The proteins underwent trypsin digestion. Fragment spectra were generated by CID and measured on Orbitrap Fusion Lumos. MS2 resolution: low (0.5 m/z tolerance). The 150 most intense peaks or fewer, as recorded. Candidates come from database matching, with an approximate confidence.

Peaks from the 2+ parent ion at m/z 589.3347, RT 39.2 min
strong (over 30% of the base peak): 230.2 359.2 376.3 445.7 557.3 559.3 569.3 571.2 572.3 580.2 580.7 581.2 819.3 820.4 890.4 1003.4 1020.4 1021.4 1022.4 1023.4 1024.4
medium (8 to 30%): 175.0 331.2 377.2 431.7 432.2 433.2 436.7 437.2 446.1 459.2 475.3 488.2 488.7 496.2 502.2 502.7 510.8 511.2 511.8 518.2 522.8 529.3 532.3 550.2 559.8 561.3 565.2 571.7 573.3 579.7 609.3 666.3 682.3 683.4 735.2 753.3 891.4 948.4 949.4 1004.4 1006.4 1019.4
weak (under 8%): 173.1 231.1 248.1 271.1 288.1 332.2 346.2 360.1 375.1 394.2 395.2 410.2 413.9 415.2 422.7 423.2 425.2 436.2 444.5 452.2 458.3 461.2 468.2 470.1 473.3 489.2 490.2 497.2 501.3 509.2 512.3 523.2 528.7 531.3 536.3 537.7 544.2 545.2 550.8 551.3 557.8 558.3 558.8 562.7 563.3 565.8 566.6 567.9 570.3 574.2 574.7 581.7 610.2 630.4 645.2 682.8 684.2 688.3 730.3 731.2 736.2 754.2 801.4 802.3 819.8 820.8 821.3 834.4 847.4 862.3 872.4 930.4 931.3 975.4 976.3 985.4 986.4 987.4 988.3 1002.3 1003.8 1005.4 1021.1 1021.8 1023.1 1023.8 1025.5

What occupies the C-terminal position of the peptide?
Arginine (R).

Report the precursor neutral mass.
In daltons, 1176.655, from (m/z − 1.00728) × 2.

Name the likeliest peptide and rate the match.
(tmt)-EHLGSHIR (confidence 99%)

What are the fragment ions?
175.0 y(1); 288.1 y(2); 331.2 a(1); 359.2 b(1); 360.1 b(1) iso1; 425.2 y(3); 445.7 b(6)++; 468.2 a(2); 496.2 b(2); 497.2 b(2) iso1; 569.3 y(5); 570.3 y(5) iso1; 580.2 parent-H2O++; 609.3 b(3); 610.2 b(3) iso1; 666.3 b(4); 682.3 y(6); 735.2 b(5)-H2O; 753.3 b(5); 754.2 b(5) iso1; 801.4 y(7)-H2O; 819.3 y(7); 872.4 b(6)-H2O; 890.4 b(6); 891.4 b(6) iso1; 1003.4 b(7)

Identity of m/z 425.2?
The annotation at m/z 425.2 is y(3), which stands for the last 3 residues (HIR), charge 1+.

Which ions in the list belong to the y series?
y1, y2, y3, y5, y6 and y7.

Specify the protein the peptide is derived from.
Pro-interleukin-16 (IL16, Q14005, Homo sapiens), residues 824 to 831.

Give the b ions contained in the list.
b1, b2, b3, b4, b5, b6 and b7.